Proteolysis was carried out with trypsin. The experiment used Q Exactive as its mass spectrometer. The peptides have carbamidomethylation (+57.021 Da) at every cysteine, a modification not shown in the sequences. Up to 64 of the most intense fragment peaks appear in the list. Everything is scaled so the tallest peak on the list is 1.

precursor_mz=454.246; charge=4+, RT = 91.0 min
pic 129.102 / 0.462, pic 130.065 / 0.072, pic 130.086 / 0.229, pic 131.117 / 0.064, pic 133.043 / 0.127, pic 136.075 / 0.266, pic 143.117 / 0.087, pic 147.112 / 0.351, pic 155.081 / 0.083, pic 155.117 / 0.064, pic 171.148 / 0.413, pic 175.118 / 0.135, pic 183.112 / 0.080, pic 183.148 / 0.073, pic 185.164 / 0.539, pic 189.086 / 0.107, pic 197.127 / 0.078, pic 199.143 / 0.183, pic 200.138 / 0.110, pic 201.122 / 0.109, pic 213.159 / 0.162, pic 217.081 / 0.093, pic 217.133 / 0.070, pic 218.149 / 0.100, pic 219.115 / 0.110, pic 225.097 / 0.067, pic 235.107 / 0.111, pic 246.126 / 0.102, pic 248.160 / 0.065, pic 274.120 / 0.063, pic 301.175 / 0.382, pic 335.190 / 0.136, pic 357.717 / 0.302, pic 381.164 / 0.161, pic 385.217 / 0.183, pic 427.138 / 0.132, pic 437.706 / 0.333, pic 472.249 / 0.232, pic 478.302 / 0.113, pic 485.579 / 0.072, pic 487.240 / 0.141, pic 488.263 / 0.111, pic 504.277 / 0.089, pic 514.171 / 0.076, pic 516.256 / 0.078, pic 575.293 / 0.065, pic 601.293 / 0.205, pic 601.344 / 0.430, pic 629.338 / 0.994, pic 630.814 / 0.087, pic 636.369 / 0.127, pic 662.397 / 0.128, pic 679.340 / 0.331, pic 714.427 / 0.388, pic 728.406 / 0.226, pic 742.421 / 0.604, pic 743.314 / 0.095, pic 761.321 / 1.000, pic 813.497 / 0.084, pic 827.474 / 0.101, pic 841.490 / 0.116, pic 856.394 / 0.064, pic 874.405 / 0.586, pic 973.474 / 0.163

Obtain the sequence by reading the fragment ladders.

Precursor m/z 454.246 at 4+ works out to 1812.955 Da neutral mass.

y ladder (C-terminus first), start = water + proton (19.018):
y1 147.112: +128.094 = K
y2 248.160: +101.048 = T
y3 335.190: +87.030 = S
y4 472.249: +137.059 = H
y5 601.293: +129.044 = E
y6 761.321: +160.028 = C(+57.02)
y7 874.405: +113.084 = L/I
y8 973.474: +99.069 = V
Last y ion to whole peptide (MH+): 840.49 = a stretch that the mass alone does not identify

b ions read from the N-terminal end; the starting point is a proton (1.007):
b? 385.217: +384.210 = a stretch that the mass alone does not identify
b? 629.338: +244.121 = a mass that would fit F + P, or L/I + M
b? 742.421: +113.083 = L/I
b? 841.490: +99.069 = V

From these steps alone: <384.210><244.121>LVVLCEHSTK. Each L may be isoleucine.

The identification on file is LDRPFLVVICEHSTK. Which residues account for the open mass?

384.210: LDR, 384.212 by calculation
244.121: PF, 244.121 by calculation
Peptide mass: 1812.956 Da (calculated).

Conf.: 99%
Assigned peaks: y1-H2O at 129.10, y1-NH3 at 130.09, imm(C(cam)) at 133.04, y1 at 147.11, int. VV-CO at 171.15, int. LV-CO at 185.16, int. ST at 189.09, int. VV at 199.14, a2 at 201.12, int. LV at 213.16, int. HS at 225.10, int. IC-CO at 246.13, y2 at 248.16, int. IC at 274.12, y3 at 335.19, y6++ at 381.16, b3 at 385.22, int. CEH at 427.14, y7++ at 437.71, y4 at 472.25, y8++ at 487.24, int. CEHS at 514.17, int. DRPF at 516.26, y5 at 601.29, a5 at 601.34, b5 at 629.34, a6 at 714.43, b6 at 742.42, y6-H2O at 743.31, y6 at 761.32, a7 at 813.50, b7 at 841.49, y7-H2O at 856.39, y7 at 874.41, y8 at 973.47